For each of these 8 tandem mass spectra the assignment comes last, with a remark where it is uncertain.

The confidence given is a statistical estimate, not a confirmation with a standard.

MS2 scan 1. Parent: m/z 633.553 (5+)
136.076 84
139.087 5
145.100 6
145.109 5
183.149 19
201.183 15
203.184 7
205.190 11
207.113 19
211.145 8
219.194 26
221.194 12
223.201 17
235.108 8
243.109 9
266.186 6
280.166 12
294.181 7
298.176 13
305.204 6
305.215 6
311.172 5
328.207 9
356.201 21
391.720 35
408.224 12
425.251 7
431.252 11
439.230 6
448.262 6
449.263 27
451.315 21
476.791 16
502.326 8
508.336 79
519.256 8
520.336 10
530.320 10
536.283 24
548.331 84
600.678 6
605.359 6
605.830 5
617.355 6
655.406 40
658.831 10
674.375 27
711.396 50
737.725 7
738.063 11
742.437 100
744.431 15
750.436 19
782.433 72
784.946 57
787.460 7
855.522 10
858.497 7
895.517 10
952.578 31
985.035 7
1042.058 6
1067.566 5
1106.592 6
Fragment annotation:
imm(Y)	136.076
int PL-CO	183.149
int YA-CO	207.113
int PL	211.145
int YA	235.108
int NQ	243.109
int PLS-H2O	280.166
int PLS	298.176
intact tag	305.215
int PVN	311.172
y3^2	328.207
b2-H2O	431.252
int PVNQ	439.230
b2	449.263
y1	451.315
y6^2	476.791
y2	508.336
a3	520.336
b3-H2O	530.320
int PVNQP	536.283
b3	548.331
int GDK(+304.21)	605.359
y3	655.406
b4	711.396
y4	742.437
b9^2	750.436
b5	782.433
y5	855.522
b6	895.517
b13^2	985.035
b14^2	1042.058
b8	1067.566
Putative peptide: (+304.21)-GSVYALGDK(+304.21)C(+57.02)P(+15.99)PVNQPLSFGK(+304.21) as its M+1 isotope [uncertain]; alternatively (+304.21)-GSVYALGDK(+304.21)C(+57.02)PP(+15.99)VNQPLSFGK(+304.21) as its M+1 isotope [uncertain]
These differ only in where the modification sits.

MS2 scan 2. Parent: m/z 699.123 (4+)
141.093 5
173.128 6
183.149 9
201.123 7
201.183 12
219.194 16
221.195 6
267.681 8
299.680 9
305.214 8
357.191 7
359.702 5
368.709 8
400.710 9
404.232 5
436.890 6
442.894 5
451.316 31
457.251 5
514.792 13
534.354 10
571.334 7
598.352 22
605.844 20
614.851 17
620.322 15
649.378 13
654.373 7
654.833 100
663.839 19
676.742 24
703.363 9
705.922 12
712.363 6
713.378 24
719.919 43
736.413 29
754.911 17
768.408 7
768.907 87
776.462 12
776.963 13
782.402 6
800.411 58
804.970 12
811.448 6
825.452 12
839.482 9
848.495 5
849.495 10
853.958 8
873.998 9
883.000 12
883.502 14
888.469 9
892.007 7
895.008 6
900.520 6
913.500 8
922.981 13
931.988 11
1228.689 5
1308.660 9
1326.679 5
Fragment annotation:
int LS-CO	173.128
int LS	201.123
y2-CH4SO^2	267.681
y2^2	299.680
intact tag	305.214
y3^2	357.191
y4-CH4SO^2	368.709
y4^2	400.710
y1	451.316
y5^2	457.251
b6-H3PO4^2	514.792
y2-CH4SO	534.354
b7-H3PO4^2	571.334
y2	598.352
b8-H3PO4^2	614.851
b7^2	620.322
y3-CH4SO	649.378
b8-H2O^2	654.833
b8^2	663.839
b9-H2O^2	703.363
b9^2	712.363
y3	713.378
b10-H3PO4^2	719.919
y4-CH4SO	736.413
b10^2	768.907
b11-H3PO4^2	776.462
b11-H3PO4^2 iso1	776.963
y4-H2O	782.402
y4	800.411
b12-H3PO4^2	804.970
b11^2	825.452
b13-H3PO4^2	848.495
y5-CH4SO	849.495
b12^2	853.958
b13-H2O^2	888.469
b14-H3PO4^2	892.007
b5-H3PO4	900.520
y5	913.500
b14-H2O^2	931.988
b8-H3PO4	1228.689
b8-H2O	1308.660
b8	1326.679
Putative peptide: (+304.21)-EQRLS(+79.97)QLSPLLGSSLSDM(+15.99)K(+304.21) [secure]
Chemical formula: C102[13C]14H202N31[15N]2O41PS
Monoisotopic mass: 2792.4605 Da
Matched intensity: 76%
Residues the ladder does not order: E1-L7

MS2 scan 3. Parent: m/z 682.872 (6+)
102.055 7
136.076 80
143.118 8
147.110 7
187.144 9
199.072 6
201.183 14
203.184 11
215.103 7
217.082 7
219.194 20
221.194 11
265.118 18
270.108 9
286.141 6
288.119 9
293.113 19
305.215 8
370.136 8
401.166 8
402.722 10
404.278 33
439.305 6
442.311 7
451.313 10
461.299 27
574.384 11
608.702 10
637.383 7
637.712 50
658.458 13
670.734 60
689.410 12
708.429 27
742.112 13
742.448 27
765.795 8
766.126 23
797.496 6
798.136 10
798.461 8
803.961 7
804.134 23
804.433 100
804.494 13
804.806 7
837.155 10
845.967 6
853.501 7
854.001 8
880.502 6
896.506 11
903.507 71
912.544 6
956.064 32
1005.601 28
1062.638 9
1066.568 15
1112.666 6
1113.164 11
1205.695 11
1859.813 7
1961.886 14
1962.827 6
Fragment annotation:
imm(E)	102.055
imm(Y)	136.076
int SE-H2O	199.072
int DV	215.103
int SE	217.082
int YE-CO	265.118
int DAT-H2O	270.108
int GLD	286.141
int DAT	288.119
int YE	293.113
intact tag	305.215
int GLDD	401.166
b1	404.278
y3^3	439.305
y2^2	442.311
y1	451.313
b2	461.299
b3	574.384
y7^3	608.702
y8^3	637.712
y3^2	658.458
y9^3	670.734
b4	689.410
y10^3	708.429
y11^3	742.112
y11^3 iso1	742.448
y12^3	765.795
y12^3 iso1	766.126
y5^2	797.496
y13^3	804.134
b5	804.433
y14^3	837.155
y6-NH3^2	853.501
y6-NH3^2 iso1	854.001
b6	903.507
y7^2	912.544
y8^2	956.064
y9^2	1005.601
b7	1066.568
y11^2	1112.666
y11^2 iso1	1113.164
y13^2	1205.695
Putative peptide: (+304.21)-VGLDDVYEGNSEVDATIVSTEYDK(+304.21)K(+304.21)K(+304.21) as its M+1 isotope [favoured]; alternatively (+304.21)-VGLDDVYEGN(+0.98)SEVDATIVSTEYDK(+304.21)K(+304.21)K(+304.21) [outside chance]
The extra dalton could be deamidation or an isotope peak.

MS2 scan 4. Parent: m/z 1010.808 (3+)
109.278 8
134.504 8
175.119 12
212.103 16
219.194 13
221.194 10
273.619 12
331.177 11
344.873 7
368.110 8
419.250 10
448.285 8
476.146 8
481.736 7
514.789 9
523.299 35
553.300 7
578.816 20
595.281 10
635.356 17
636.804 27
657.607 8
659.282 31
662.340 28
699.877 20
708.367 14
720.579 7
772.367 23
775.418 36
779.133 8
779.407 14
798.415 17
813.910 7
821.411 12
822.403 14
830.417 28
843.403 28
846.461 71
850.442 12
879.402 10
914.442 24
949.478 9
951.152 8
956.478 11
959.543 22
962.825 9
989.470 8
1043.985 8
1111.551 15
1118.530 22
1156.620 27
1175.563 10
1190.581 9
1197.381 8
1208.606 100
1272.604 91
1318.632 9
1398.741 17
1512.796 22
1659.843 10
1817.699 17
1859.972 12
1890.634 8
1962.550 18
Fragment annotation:
y1	175.119
int PGG	212.103
b1	419.250
y5-CH4SO	595.281
y12^2	636.804
y5	659.282
b3	662.340
y6-CH4SO	708.367
y6	772.367
b4	775.418
y7-CH4SO	779.407
y7	843.403
b5	846.461
y8-CH4SO	850.442
y16-H2O^2	879.402
y8	914.442
b6	959.543
y11-CH4SO	1111.551
y10	1118.530
b8-H3PO4	1156.620
y11	1175.563
y12-CH4SO	1208.606
y12	1272.604
b10-H3PO4	1398.741
b11-H3PO4	1512.796
b12-H3PO4	1659.843
Putative peptide: (+304.21)-NQDLALS(+79.97)QLENM(+15.99)PGGFAALSSM(+15.99)YR as its M+1 isotope [secure]
Chemical formula: C119[13C]7H202N34[15N]O45PS2
Monoisotopic mass: 3028.3978 Da
Matched intensity: 61%
Residues the ladder does not order: Q2-D3, S7-M12, G15-F16, S20-Y23

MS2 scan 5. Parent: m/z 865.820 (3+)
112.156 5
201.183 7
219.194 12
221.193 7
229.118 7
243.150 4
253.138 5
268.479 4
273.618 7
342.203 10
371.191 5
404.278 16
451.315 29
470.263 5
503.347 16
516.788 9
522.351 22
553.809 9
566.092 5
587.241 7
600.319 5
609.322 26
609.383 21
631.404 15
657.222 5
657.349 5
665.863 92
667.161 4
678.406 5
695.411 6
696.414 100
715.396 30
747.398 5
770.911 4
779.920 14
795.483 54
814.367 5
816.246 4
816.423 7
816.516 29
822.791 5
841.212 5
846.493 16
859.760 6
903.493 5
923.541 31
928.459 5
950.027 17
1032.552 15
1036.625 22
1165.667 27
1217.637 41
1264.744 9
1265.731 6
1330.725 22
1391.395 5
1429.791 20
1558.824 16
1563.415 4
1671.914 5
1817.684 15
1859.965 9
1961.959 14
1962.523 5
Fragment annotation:
int VE	229.118
int LVE	342.203
int ELQ	371.191
b1	404.278
y1	451.315
int QLVE	470.263
b2	503.347
y2	522.351
y3	609.383
b3	631.404
y4-H2O	678.406
y4	696.414
y5	795.483
b5	846.493
y6	923.541
b7	1032.552
y7	1036.625
y8	1165.667
b9	1217.637
y9	1264.744
y9 iso1	1265.731
b10	1330.725
b11	1429.791
b12	1558.824
b13	1671.914
Putative peptide: (+304.21)-VVQSQGEGQLVELQVSSAK(+304.21) as its M+1 isotope [secure]
Chemical formula: C98[13C]14H192N30[15N]2O37
Monoisotopic mass: 2593.4537 Da
Matched intensity: 56%
Residues the ladder does not order: S4-Q5, G6-E7, G8-Q9

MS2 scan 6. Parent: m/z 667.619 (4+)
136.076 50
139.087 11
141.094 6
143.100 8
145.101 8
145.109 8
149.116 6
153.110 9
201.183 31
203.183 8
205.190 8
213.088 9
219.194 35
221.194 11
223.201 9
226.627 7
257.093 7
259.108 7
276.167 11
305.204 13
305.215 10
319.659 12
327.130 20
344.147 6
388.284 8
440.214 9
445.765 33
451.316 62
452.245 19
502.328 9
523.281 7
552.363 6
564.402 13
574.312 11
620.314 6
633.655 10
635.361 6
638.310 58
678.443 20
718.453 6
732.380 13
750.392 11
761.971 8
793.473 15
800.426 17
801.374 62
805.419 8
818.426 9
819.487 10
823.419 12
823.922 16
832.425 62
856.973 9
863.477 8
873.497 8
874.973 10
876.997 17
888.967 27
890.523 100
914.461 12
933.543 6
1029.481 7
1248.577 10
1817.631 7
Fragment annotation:
imm(Y)	136.076
int PD	213.088
intact tag	305.215
int PDN	327.130
int LDD	344.147
int IPDN	440.214
y5^2	445.765
y1	451.316
b1	452.245
b2	523.281
y2	564.402
b3-CH4SO	574.312
int DSK(+304.21)	635.361
b3	638.310
y3	678.443
y7^2	718.453
int DDSK(+304.21)	750.392
y8^2	761.971
y4	793.473
b4	801.374
y9^2	819.487
b9-H2O^2	823.419
b9-NH3^2	823.922
b9^2	832.425
y5-NH3	873.497
y10^2	876.997
b10^2	888.967
y5	890.523
b5	914.461
y11^2	933.543
b6	1029.481
Putative peptide: (+304.21)-M(+15.99)ADYLDDSK(+304.21)IPDNLK(+304.21) as its M+1 isotope [secure]
Chemical formula: C96[13C]21H192N27[15N]3O37S
Monoisotopic mass: 2665.4401 Da
Matched intensity: 67%
Residues the ladder does not order: none

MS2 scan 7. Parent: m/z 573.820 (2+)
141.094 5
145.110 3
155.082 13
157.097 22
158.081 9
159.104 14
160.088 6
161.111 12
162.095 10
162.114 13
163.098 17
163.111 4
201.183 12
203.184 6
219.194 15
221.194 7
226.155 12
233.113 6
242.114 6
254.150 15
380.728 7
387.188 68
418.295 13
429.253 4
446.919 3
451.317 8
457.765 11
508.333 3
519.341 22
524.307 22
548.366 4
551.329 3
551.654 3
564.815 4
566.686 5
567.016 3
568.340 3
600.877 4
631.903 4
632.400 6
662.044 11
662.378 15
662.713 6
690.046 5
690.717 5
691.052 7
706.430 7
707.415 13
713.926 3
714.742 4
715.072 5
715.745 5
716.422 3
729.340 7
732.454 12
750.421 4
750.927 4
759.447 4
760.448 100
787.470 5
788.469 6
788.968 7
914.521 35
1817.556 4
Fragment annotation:
y2	233.113
int PGV	254.150
y4	387.188
b1	418.295
b2	519.341
precursor-H2O^2	564.815
b3	632.400
y7	729.340
a4	732.454
b4	760.448
b6	914.521
Putative peptide: (+304.21)-ITP(+15.99)QPGVD [secure]
Chemical formula: C43[13C]7H83N12[15N]O17
Monoisotopic mass: 1145.6235 Da
Matched intensity: 42%
Residues the ladder does not order: P5-G6, V7-D8

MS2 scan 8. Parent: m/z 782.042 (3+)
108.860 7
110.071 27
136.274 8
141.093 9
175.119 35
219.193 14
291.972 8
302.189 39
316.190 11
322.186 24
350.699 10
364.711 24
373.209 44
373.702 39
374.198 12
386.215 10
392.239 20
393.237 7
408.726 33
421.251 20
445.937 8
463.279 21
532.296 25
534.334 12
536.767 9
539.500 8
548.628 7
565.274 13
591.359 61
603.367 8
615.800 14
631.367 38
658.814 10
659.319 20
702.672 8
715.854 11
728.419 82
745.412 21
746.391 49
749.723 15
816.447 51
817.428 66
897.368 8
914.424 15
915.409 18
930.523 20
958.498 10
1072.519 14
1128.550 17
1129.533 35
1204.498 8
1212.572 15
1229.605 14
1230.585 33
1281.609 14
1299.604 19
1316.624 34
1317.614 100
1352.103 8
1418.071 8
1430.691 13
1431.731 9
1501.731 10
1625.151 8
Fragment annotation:
imm(H)	110.071
y1	175.119
y2	322.186
y6^2	364.711
int AIST	373.209
b1	392.239
b1 iso1	393.237
y3	421.251
b2	463.279
b3-H3PO4	532.296
y4	534.334
y9^2	536.767
y10^2	565.274
y5	591.359
y11^2	615.800
b4-H3PO4	631.367
y12^2	659.319
y13^2	715.854
y6	728.419
b5-H3PO4	745.412
b6-H3PO4	816.447
b6	914.424
y8	958.498
y9	1072.519
y10	1129.533
y11-H2O	1212.572
y11	1230.585
y12-H2O	1299.604
y12	1317.614
y13	1430.691
Putative peptide: (+304.21)-SAS(+79.97)VNAISTGNN(+0.98)DHGIVFR [favoured]; alternatively (+304.21)-SAS(+79.97)VNAISTGN(+0.98)NDHGIVFR [outside chance]

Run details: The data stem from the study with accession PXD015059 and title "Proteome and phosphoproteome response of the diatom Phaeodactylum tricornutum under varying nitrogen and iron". The sample was prepared from Phaeodactylum tricornutum. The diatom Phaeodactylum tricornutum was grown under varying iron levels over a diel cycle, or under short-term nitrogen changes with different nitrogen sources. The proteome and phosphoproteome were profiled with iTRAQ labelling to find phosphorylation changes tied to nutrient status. Acquisition instrument: LTQ Orbitrap Velos.